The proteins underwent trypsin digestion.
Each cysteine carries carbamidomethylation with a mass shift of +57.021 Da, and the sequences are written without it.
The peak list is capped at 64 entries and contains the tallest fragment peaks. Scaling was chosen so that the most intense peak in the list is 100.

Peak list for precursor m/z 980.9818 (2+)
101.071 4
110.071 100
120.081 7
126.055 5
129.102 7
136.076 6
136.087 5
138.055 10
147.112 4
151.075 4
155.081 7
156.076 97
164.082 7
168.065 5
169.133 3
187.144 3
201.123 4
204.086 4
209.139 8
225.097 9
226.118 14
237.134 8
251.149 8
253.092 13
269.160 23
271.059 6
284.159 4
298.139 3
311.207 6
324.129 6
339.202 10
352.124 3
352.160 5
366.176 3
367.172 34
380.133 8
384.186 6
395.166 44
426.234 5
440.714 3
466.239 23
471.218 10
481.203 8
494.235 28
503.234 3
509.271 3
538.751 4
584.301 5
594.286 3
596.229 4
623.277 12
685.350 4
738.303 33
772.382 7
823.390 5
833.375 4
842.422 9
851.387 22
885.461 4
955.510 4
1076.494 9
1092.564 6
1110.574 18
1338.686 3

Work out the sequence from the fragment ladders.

With a charge of 2+, the precursor at m/z 980.9818 amounts to 1959.949 Da as a neutral molecule.

y series, C-terminal end first, starting from the mass of water plus a proton (19.018):
y1 156.076: +137.058 = H
y2 269.160: +113.084 = L/I
y3 384.186: +115.026 = D
y4 471.218: +87.032 = S
y5 584.301: +113.083 = L/I
y6 685.350: +101.049 = T
y7 772.382: +87.032 = S
y8 885.461: +113.079 = L/I
y 1110.574: +225.113 = a gap consistent with P + Q
y 1338.686: +228.112 = a gap consistent with D + L/I, or E + V, or M + P
From the last y ion to the whole peptide (MH+): 622.27 = an unresolved gap

From a start of one proton (1.007), the b ions read from the N-terminal end:
b 395.166: +394.159 = an unresolved gap
b 494.235: +99.069 = V
b 623.277: +129.042 = E
b 738.303: +115.026 = D
b 851.387: +113.084 = L/I
b 1076.494: +225.107 = a gap consistent with P + Q

Result: [394.159]VEDL[225.107]LSTLSDLH, incomplete where a mass is shown. Each L may be isoleucine.

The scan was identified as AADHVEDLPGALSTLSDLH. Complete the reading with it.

394.159: AADH, 394.160 by calculation
225.107: PGA, 225.111 by calculation
Its calculated mass is 1959.954 Da, and the precursor gives 1959.949.

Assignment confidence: high, 99%
Assignments: Imm-H = 110.071, int PG = 155.081, y1 = 156.076, int LS = 201.123, int HV-CO = 209.139, int DH-CO = 225.097, int PGA = 226.118, int HV = 237.134, y2-H2O = 251.149, int DH = 253.092, y2 = 269.160, int ADH = 324.129, int LPGA = 339.202, int DHV = 352.160, y3-H2O = 366.176, a4 = 367.172, y3 = 384.186, b4 = 395.166, int PGALS = 426.234, a5 = 466.239, y4 = 471.218, int DHVE = 481.203, b5 = 494.235, b10^2 = 503.234, b11^2 = 538.751, y5 = 584.301, b6 = 623.277, y6 = 685.350, b7 = 738.303, y7 = 772.382, a8 = 823.390, b8-H2O = 833.375, b8 = 851.387, y8 = 885.461, b11 = 1076.494, y11-H2O = 1092.564, y11 = 1110.574, y13 = 1338.686